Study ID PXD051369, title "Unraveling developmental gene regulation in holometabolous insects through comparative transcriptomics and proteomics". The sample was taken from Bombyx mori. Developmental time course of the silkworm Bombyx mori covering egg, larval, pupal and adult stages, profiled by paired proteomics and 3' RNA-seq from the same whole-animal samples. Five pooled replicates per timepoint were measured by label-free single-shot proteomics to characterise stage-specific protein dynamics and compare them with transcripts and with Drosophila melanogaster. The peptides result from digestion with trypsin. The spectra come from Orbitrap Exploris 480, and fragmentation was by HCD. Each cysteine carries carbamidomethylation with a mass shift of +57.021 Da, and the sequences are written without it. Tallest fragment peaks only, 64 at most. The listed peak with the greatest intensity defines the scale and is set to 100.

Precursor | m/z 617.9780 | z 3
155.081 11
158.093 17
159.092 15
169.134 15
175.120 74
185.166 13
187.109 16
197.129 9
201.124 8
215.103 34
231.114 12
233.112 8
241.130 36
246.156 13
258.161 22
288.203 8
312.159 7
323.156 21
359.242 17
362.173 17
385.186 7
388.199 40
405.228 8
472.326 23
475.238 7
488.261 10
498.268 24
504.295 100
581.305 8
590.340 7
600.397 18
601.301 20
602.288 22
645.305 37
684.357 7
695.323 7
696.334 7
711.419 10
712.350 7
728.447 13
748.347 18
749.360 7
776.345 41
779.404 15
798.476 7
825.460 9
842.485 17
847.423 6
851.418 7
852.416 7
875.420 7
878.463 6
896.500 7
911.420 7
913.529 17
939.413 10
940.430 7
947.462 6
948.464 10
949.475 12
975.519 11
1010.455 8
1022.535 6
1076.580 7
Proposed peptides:
- (ac)-RGEIM(ox)MYANQQLLAR (fairly confident)
Modifications: acetylation on the N-terminus and oxidation on M5
Elemental formula: C78H130N24O24S2
Calculated monoisotopic mass: 1850.9131 Da
Error: -0.5 ppm
Matched intensity: 41%
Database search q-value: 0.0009
Precursor neutral mass: 1850.912 Da
Order taken from the database: R1-E3
Explained peaks: y1+ = 175.120, y2+ = 246.156, y3+ = 359.242, y4+ = 472.326, y6+ = 728.447, y7+ = 842.485, y8+ = 913.529, y9+ = 1076.580, b3+ = 385.186, b4+ = 498.268, b5+ = 645.305, b5++ = 323.156, b6+ = 776.345, b7+ = 939.413, b8+ = 1010.455, y1-NH3+ = 158.093, y6-NH3+ = 711.419, y7-NH3+ = 825.460, y8-NH3+ = 896.500, b5-CH4SO+ = 581.305, b6-CH4SO+ = 712.350, a6+ = 748.347, a7+ = 911.420